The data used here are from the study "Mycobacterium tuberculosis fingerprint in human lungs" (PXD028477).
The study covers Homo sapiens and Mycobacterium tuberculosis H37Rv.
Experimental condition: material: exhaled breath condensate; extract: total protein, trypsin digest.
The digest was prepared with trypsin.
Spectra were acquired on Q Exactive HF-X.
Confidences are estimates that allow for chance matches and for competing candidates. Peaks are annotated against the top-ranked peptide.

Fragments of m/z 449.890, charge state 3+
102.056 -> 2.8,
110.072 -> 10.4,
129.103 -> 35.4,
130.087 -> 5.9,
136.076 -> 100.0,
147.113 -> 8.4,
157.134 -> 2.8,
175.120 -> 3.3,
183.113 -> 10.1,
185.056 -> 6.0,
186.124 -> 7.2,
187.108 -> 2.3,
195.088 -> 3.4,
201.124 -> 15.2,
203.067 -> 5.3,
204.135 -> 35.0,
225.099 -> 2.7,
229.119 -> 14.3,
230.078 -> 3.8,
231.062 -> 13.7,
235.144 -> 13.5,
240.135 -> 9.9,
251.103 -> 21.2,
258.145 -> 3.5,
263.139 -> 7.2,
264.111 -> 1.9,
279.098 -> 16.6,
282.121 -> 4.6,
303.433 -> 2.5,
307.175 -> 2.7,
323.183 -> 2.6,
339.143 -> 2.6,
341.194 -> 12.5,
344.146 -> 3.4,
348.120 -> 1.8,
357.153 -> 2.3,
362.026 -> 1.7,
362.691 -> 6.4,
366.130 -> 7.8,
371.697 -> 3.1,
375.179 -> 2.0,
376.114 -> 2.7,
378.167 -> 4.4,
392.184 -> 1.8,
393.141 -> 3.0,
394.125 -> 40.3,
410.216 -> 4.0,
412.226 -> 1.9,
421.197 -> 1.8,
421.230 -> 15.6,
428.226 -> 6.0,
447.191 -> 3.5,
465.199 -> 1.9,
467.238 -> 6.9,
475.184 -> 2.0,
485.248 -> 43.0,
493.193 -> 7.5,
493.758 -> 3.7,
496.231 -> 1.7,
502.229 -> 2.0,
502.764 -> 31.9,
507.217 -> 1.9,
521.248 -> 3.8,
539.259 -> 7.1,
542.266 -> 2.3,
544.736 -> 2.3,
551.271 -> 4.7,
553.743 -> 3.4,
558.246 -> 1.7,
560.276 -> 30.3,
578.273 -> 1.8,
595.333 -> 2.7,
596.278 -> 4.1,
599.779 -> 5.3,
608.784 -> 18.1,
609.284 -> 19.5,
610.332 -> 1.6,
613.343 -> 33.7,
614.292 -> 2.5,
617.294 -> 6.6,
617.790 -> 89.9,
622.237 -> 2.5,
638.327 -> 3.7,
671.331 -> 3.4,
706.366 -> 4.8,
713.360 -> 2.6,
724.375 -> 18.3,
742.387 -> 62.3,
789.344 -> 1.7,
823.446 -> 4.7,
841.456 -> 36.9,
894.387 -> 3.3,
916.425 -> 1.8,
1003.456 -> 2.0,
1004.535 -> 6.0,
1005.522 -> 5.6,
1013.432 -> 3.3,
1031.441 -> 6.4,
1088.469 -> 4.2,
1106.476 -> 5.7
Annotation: 102.056: immonium E; 110.072: immonium H; 129.103: y1-H2O; 130.087: y1-NH3; 136.076: immonium Y; 147.113: y1; 186.124: y2-H2O; 187.108: y2-NH3; 195.088: int(HG); 201.124: a2; 203.067: int(N[Deamidated]D-CO); 204.135: y2; 225.099: int(SH); 229.119: b2; 231.062: int(N[Deamidated]D); 235.144: int(YV-CO); 240.135: int(EK-H2O); 251.103: int(DY-CO); 258.145: int(EK); 263.139: int(YV); 264.111: int(GSH-H2O); 279.098: int(DY); 282.121: int(GSH); 307.175: y6^2+; 323.183: y3-H2O; 339.143: int(GSHG); 341.194: y3; 344.146: b3; 362.691: y7-H2O^2+; 371.697: y7^2+; 378.167: int(DYV); 392.184: int(YVE); 394.125: int(N[Deamidated]DY); 410.216: y4-H2O; 412.226: y8-H2O^2+; 421.230: y8^2+; 428.226: y4; 467.238: y5-H2O; 485.248: y5; 493.193: int(N[Deamidated]DYV); 493.758: y9-H2O^2+; 502.764: y9^2+; 551.271: y10-H2O^2+; 560.276: y10^2+; 595.333: y6-H2O; 608.784: y11-H2O^2+; 609.284: y11-H2O^2+ isotope; 613.343: y6; 617.790: y11^2+; 724.375: y7-H2O; 742.387: y7; 823.446: y8-H2O; 841.456: y8
Call: IN[Deamidated]DYVEKGSHGK
Probability correct: 99%
PTMs: deamidation on N2
Formula: C58H90N16O21
Backbone bonds with an ion: 11 of 11
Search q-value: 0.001
From protein: Alpha-1-antiproteinase (SERPINA1, P34955)
Protein positions: 179-190
Taxon: Bos taurus
Residues the ladder does not order: none